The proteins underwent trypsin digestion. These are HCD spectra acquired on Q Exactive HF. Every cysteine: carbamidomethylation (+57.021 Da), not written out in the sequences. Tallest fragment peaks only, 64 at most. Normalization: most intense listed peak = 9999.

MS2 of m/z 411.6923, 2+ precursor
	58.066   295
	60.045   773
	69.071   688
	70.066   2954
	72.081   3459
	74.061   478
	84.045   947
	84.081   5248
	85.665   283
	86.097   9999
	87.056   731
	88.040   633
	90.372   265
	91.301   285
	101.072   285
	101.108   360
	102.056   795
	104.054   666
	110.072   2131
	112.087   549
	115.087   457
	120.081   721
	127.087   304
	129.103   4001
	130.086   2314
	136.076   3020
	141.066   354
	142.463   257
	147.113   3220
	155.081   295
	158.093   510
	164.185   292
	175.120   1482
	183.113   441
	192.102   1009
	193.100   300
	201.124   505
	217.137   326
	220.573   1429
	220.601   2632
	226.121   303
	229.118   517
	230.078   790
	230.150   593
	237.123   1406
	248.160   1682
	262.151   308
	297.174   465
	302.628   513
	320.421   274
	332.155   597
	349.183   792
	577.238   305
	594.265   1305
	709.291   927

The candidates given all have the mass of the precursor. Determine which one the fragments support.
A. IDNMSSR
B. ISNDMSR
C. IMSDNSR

IDNMSSR, candidate A. b and y ions matched: 6 for A, 4 for B and 3 for C.

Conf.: very strong, 98%
Fragment ions: {"y1": 175.120, "y2": 262.151, "y3": 349.183, "y5": 594.265, "y6": 709.291, "b2": 229.118, "y1-NH3": 158.093, "y3-NH3": 332.155, "y5-NH3": 577.238, "a2": 201.124, "imm. S": 60.045, "imm. L/I": 86.097, "imm. N": 87.056, "imm. D": 88.040, "imm. M": 104.054, "imm. R-NH3": 112.087}